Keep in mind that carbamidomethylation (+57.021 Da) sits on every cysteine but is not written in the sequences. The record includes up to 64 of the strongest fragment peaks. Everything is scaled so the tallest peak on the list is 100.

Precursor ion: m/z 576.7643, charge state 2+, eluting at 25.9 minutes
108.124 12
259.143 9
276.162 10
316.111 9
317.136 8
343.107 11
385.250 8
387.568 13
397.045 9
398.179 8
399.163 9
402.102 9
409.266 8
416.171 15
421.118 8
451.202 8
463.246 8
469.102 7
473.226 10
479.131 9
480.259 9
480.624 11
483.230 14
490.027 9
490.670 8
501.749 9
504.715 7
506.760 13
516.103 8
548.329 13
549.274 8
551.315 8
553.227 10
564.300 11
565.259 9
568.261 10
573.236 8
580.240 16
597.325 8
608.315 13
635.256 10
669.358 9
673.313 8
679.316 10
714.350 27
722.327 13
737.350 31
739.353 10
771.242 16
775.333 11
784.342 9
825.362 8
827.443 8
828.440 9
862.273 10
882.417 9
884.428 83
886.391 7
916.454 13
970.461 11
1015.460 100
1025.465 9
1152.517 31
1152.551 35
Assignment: HMFEQGFTR
Probability correct: 99%
Mods: none | Mass error: -3.6 ppm | Cleavages seen: 6 of 8 | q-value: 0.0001 | Protein match: Uncharacterized protein LOC109053368 (LOC109053368, A0A9Q9V020) | Precursor neutral mass: 1151.514 Da
Peak annotations:
y2+: 276.162
y4+: 480.259
y5+: 608.315
y6+: 737.350
y7+: 884.428
y8+: 1015.460
b3+: 416.171
y2-NH3+: 259.143
precursor-NH3++: 568.261
precursor+: 1152.517

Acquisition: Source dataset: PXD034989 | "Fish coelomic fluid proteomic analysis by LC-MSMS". Proteins were cut into peptides with trypsin. Data acquired on timsTOF Pro.